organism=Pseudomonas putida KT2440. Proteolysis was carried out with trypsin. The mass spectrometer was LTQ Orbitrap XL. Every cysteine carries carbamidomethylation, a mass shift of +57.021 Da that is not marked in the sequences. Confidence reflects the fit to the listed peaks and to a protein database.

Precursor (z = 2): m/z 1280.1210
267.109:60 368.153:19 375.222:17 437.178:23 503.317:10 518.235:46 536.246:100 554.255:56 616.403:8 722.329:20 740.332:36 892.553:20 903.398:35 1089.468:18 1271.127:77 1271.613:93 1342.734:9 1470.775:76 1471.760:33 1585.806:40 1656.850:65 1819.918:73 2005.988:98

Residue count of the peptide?
The peptide is 22 residues long.

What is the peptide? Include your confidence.
EHTSVWYADGATYADYLLKDLK (0.99)

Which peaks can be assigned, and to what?
267.109 → b2
368.153 → b3
375.222 → y3
437.178 → b4-18
503.317 → y4
536.246 → b5-18
554.255 → b5
616.403 → y5
722.329 → b6-18
740.332 → b6
892.553 → y7
903.398 → b7
1089.468 → b9
1271.127 → precursor-18^2
1271.613 → precursor-17^2
1342.734 → y11
1470.775 → y13
1585.806 → y14
1656.850 → y15
1819.918 → y16
2005.988 → y17

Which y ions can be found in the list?
y3, y4, y5, y7, y11, y13, y14, y15, y16 and y17.